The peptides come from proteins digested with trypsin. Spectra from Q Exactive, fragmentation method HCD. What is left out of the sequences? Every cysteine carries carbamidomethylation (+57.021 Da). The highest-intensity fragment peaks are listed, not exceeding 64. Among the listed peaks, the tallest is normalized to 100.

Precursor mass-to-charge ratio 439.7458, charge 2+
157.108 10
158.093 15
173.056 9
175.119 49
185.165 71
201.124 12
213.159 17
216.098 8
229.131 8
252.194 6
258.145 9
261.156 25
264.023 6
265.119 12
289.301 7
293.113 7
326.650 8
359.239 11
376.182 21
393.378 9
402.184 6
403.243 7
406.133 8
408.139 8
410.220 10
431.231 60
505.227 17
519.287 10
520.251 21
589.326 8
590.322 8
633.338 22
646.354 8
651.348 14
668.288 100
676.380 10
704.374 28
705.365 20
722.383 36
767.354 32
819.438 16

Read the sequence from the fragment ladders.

The neutral mass calculated from the precursor m/z 439.7458 and charge 2+ is 877.477 Da.

Reading the y ions from the C-terminus, with water plus a proton (19.018) as the start:
y1 175.119: +156.101 = R
y3 359.239: +184.120 = perhaps A + L/I (order unknown)
y5 651.348: +292.109 = perhaps E + Y (order unknown)
y6 722.383: +71.035 = A
From the last y ion up to MH+: 156.10 = R

b series, read from the N-terminus, starting from a proton (1.007):
b(n) 520.251: +519.244 = a gap, not read here
b(n) 633.338: +113.087 = L/I
b(n) 704.374: +71.036 = A
From the end of the b ladder to the whole peptide (MH+, less water): 156.10 = R

These steps get as far as RA<gap 292.109>LAR, leaving the gaps open. Leu and Ile weigh the same, so both are written L.

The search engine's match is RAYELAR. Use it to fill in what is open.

YE accounts for the 292.109 gap (calc. 292.106).
Total: 877.477 Da calculated, 877.477 Da from the precursor.

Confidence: confident
Marked peaks: 175.119 y1 | 359.239 y3 | 651.348 y5 | 722.383 y6 | 520.251 b4 | 633.338 b5 | 704.374 b6 | 157.108 y1-H2O | 158.093 y1-NH3 | 229.131 y2-NH3 | 676.380 a6 | 431.231 precursor-NH3^2+
Probable co-eluting peptide: IVYEDNK, charge 2, m/z 440.72; its peaks: 213.159 b2 | 261.156 y2 | 376.182 y3 | 505.227 y4 | 668.288 y5 | 767.354 y6